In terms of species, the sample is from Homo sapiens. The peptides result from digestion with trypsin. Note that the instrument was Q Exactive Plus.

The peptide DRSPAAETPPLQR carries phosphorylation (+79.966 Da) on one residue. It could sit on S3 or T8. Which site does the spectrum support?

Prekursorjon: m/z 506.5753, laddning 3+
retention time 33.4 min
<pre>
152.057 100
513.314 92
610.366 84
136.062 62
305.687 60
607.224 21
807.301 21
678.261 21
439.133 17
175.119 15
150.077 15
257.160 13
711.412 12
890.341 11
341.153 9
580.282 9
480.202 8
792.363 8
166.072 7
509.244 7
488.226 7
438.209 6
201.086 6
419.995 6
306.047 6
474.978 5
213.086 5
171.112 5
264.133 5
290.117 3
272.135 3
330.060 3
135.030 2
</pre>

Localization to S3 is in line with b5 at 607.224, b6 at 678.261 and b7 at 807.301; localization to T8 is not. The modification is on S3: DRS[+79.9663]PAAETPPLQR.

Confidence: firm
What each peak is: 175.12: y1 | 201.09: internal AE | 257.16: y4 2+ | 272.14: b2 | 305.69: y5 2+ | 341.15: b3-H3PO4 | 438.21: b4-H3PO4 | 439.13: b3 | 509.24: b5-H3PO4 | 513.31: y4 | 580.28: b6-H3PO4 | 607.22: b5 | 610.37: y5 | 678.26: b6 | 711.41: y6 | 807.30: b7 | 890.34: b8-H2O